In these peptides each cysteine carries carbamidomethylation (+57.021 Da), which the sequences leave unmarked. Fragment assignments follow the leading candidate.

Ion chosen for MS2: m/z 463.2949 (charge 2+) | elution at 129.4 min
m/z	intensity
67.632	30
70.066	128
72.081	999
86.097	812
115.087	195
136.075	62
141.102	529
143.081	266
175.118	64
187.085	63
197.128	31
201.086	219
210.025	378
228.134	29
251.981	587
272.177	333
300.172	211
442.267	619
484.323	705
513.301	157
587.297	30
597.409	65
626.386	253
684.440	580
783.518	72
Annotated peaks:
y1	175.118
y4	484.323
y5	597.409
y6	684.440
y7	783.518
b2	143.081
b5	442.267
a2	115.087
internal PV	197.128
immonium P	70.066
immonium V	72.081
immonium L/I	86.097
Sequences that fit:
1) AAVSLPVIR [0.99]
Mods: none; Elemental formula: C42H76N12O11; Calculated monoisotopic mass: 924.5757 Da; Precursor error: -0.4 ppm; Intensity explained: 61%; Protein match: Indole-3-glycerol phosphate synthase (trpC, Q88QR6); Location: 114-122; Neutral mass: 924.575 Da; Stretches of unproven order: P6-I8

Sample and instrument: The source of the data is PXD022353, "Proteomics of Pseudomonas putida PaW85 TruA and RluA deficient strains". The sample was prepared from Pseudomonas putida KT2440. Experimental condition: strain: PaW85 (KT2440 isogenic); material: whole cells; genotype: wild type; medium: M9 glucose + casamino acids; time: mid-log phase. Cleavage enzyme: trypsin. MS/MS acquired on LTQ Orbitrap XL.